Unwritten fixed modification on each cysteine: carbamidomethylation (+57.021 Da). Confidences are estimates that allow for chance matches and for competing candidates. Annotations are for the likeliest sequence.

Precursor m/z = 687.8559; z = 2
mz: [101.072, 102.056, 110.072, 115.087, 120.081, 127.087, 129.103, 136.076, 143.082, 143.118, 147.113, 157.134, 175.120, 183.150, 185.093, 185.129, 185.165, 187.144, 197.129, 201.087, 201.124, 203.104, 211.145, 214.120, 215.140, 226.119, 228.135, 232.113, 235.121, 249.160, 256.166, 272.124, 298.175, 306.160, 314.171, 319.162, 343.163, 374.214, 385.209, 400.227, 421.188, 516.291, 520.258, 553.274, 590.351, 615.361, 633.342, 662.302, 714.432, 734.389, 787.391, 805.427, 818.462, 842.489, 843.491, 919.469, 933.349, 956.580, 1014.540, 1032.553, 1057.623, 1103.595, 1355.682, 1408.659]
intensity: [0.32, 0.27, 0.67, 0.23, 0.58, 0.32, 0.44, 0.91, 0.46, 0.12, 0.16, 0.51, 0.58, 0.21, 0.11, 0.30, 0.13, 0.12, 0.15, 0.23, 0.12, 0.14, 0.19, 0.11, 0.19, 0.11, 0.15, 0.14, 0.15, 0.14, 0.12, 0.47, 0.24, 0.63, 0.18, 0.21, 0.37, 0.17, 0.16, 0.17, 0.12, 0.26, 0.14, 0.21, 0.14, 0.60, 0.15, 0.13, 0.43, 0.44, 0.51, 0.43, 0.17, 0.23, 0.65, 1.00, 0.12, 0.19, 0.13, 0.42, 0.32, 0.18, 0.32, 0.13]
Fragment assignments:
919.469	y8
306.160	y2
175.120	y1
272.124	b3
143.082	b2
734.389	y6
805.427	y7
1032.553	y9
343.163	b4
102.056	imm E
115.087	a2
1103.595	y10
314.171	EAL internal
385.209	AEAL internal
633.342	y5
520.258	y4
1014.540	y9-H2O
421.188	y3
First choice: AAEALNATLVDMR - 0.99
Mods: none; Molecular formula: C57H99N17O20S; Monoisotopic mass: 1373.6973 Da; Precursor mass error: -0.0 ppm; Bond coverage: 11 of 12; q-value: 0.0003; Precursor neutral mass: 1373.697 Da

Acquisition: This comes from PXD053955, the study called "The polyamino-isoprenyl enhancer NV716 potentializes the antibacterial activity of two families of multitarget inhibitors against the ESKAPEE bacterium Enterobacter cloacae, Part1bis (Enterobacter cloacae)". Sample: Enterobacter cloacae. Conditions of this sample: strain: ATCC 23355; material: cell lysate; extract: streptavidin enrichment of click-labelled proteins. Protease used: trypsin. MS/MS acquired on Q Exactive Plus. These are deconvoluted peaks, so an ion of higher charge, the precursor included, can appear at its 1+ m/z.